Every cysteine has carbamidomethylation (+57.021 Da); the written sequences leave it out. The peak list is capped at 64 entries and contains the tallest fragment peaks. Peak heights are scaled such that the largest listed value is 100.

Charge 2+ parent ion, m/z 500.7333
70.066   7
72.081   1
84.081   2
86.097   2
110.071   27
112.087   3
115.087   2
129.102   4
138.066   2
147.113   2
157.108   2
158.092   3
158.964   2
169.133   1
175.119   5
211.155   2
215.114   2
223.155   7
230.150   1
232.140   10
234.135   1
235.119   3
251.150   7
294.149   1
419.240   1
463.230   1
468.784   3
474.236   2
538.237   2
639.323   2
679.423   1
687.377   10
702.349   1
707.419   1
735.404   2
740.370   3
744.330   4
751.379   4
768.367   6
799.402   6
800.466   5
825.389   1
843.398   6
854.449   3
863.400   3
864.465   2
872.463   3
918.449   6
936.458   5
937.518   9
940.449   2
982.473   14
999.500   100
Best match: HPDLPM[+15.9949]M[+15.9949]K
Confidence: confident
Matched intensity: 21% | From protein: Cytochrome c oxidase polypeptide 1 (coxA, A0A2K5ASW7) | Location: 175-182 | Organism: Candidatus Nitrosocaldus | Neutral mass: 999.452 Da
What each peak is: 70.066 imm(P), 84.081 imm(K-NH3), 86.097 imm(L/I), 110.071 imm(H), 129.102 y1-H2O, 147.113 y1, 230.150 y2-CH4SO, 235.119 b2, 294.149 y2, 463.230 b4, 474.236 y4-CH4SO, 538.237 y4, 702.349 y6-CH4SO, 799.402 y7-CH4SO, 863.400 y7

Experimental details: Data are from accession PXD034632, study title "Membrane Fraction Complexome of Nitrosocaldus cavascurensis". Taxonomy: Candidatus Nitrosocaldus cavascurensis. Conditions of this sample: material: cell membrane fraction; medium: freshwater medium with 1 mM ammonium chloride and 1 mM pyruvate; setting: bioreactor batch culture at 68 °C, pH 7.0; extract: n-dodecyl-beta-D-maltoside solubilized membrane proteins, blue-native PAGE gel bands. Enzyme: trypsin. Measured on Q Exactive HF. Where isotope peaks gave a fragment's charge, it was converted to its singly charged m/z.